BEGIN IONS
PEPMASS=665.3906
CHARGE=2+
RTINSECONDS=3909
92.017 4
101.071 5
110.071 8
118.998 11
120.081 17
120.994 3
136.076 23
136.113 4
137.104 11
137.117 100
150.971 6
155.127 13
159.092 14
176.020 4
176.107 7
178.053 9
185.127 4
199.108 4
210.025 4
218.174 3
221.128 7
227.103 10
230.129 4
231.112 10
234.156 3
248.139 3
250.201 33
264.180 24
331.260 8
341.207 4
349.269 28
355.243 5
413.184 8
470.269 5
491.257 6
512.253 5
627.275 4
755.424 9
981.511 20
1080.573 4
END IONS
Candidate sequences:
1. LK(+8)VPEWVDTVK(+8) (very high)
Monoisotopic mass: 1328.7675 Da; Matched intensity: 57%; Cleavages seen: 6 of 10; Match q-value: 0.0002; Taxon: Homo sapiens; Neutral mass: 1328.767 Da; Residues whose order the peaks leave open: L1-K2, P4-E5, W6-V7, T9-V10
Marked peaks:
137.117  y1-H2O+
155.127  y1+
159.092  immonium W
250.201  b2+
331.260  b3-H2O+
349.269  b3+
355.243  y3+
413.184  int PEW
470.269  y4+
491.257  y8++
512.253  int VPEW
627.275  int PEWVD
755.424  y6+
981.511  y8+
1080.573  y9+

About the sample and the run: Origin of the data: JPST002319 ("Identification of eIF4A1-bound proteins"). Organism of origin: Homo sapiens. Sample conditions: strain: HEK293; material: cells; extract: streptavidin pulldown; silac mix: light naive cells vs heavy SBP-tagged eIF4A1-expressing cells. Peptides were generated by digestion with trypsin. Instrument for these spectra: Q Exactive.